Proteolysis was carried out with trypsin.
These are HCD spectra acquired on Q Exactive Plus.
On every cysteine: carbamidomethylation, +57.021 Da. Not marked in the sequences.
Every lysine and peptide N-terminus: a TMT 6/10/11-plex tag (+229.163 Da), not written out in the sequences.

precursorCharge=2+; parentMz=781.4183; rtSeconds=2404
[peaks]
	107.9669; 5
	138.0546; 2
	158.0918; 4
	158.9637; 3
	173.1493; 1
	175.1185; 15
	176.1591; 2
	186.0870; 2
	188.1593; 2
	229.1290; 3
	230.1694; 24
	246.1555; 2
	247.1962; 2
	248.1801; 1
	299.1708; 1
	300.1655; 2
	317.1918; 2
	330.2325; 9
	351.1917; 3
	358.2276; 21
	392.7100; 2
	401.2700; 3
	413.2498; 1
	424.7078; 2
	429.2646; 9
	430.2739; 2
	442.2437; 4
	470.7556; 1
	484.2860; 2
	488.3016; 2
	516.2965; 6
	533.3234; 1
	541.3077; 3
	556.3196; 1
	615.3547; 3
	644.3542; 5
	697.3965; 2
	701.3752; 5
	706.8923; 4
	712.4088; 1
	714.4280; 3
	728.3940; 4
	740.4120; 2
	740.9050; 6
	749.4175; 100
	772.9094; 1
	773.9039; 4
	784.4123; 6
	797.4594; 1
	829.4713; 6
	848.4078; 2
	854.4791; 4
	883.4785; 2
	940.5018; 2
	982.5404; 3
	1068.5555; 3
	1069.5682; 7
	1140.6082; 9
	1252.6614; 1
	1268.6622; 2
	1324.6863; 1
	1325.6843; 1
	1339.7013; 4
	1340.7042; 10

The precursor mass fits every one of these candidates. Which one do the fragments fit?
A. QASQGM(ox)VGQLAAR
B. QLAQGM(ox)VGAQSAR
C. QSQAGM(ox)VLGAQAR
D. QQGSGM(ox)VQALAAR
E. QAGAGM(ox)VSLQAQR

A.

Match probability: 0.99
Assignments:
175.1185 y1+
246.1555 y2+
317.1918 y3+
430.2739 y4+
615.3547 y6+
714.4280 y7+
358.2276 b1+
429.2646 b2+
516.2965 b3+
644.3542 b4+
701.3752 b5+
848.4078 b6+
158.0918 y1-NH3+
229.1290 y2-NH3+
300.1655 y3-NH3+
413.2498 y4-NH3+
541.3077 y5-NH3+
697.3965 y7-NH3+
797.4594 y8-CH4SO+
854.4791 y9-CH4SO+
982.5404 y10-CH4SO+
1069.5682 y11-CH4SO+
1140.6082 y12-CH4SO+
784.4123 b6-CH4SO+
883.4785 b7-CH4SO+
940.5018 b8-CH4SO+
1068.5555 b9-CH4SO+
330.2325 a1+
401.2700 a2+
488.3016 a3+
749.4175 prec-CH4SO++
772.9094 prec-NH3++
299.1708 internal-GQL
230.1694 cleaved tag